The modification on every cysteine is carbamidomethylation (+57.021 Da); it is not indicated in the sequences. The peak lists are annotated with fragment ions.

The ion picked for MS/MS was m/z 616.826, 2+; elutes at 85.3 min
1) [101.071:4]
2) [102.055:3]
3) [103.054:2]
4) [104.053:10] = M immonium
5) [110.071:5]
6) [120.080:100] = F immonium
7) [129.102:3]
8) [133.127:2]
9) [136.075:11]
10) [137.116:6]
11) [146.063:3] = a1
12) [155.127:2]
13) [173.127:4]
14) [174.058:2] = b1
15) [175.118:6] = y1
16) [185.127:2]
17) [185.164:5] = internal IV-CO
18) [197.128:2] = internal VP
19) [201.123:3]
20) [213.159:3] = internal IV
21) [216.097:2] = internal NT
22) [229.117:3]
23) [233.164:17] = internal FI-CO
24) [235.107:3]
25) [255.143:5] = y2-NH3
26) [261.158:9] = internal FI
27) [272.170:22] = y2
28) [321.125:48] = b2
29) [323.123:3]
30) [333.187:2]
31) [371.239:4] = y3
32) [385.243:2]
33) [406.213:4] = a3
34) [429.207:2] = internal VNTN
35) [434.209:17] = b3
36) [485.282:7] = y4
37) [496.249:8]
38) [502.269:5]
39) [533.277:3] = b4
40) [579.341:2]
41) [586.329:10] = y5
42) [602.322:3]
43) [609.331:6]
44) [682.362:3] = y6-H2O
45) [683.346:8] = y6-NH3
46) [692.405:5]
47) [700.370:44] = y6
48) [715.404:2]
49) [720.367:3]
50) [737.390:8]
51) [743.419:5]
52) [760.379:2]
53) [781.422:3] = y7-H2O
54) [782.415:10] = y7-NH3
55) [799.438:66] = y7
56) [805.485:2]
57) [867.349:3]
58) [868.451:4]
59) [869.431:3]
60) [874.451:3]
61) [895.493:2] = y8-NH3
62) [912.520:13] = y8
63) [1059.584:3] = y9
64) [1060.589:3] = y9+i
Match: [+42.0106]-MFIVNTNVPR
Estimated confidence: very high
Modified residues: acetylation on the N-terminus
Calculated monoisotopic mass: 1231.6383 Da
Matched intensity: 78%
Bonds covered: 9 of 9
Protein: Macrophage migration inhibitory factor (MIF, P14174)
Location: 3-12
Observed mass: 1231.637 Da
Order taken from the database: none
Probable second peptide in the scan: LDMSYEQLMQLYSAR [z=3] - 229.117 (b2), 333.187 (y3), 496.249 (y4), 609.331 (y5), 737.390 (y6), 867.349 (b7)

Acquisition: Sample species: Homo sapiens. Sample details: extract: whole proteome; method: triplex SILAC (light/medium/heavy), basic reversed-phase fractionation, Q Exactive; silac mix: light lenalidomide 1 uM, medium lenalidomide 10 uM, heavy DMSO; fraction: 19. Acquired with HCD fragmentation.